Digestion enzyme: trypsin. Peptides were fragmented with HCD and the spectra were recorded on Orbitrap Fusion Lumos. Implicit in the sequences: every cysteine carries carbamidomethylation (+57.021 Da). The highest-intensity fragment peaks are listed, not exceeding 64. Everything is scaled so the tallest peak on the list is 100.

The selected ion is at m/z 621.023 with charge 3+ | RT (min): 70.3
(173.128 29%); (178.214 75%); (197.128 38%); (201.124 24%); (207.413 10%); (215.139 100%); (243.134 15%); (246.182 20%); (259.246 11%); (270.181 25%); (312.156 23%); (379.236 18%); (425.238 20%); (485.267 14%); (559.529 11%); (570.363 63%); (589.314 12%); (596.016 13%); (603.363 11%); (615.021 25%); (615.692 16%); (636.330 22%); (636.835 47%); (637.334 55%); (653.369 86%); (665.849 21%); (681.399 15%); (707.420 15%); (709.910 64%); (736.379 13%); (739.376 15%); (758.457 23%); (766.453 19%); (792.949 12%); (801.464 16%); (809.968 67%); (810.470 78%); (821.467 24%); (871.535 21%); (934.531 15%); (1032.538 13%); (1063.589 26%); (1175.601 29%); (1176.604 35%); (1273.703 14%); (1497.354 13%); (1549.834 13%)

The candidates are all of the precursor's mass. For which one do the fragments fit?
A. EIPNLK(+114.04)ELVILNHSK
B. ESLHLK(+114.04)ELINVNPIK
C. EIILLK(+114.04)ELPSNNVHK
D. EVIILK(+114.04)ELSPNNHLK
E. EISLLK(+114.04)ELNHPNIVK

Candidate E.

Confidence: 99%
Ion assignments: 173.128: internal IS-CO, 201.124: internal IS, 215.139: a2, 243.134: b2, 246.182: y2, 312.156: b3-H2O, 425.238: b4-H2O, 570.363: y5, 615.021: precursor-H2O+++, 653.369: y10++, 707.420: y6, 709.910: y11++, 766.453: y12++, 801.464: y13-NH3++, 809.968: y13++, 810.470: y13++ isotope, 821.467: y7, 1063.589: y9, 1273.703: b10-H2O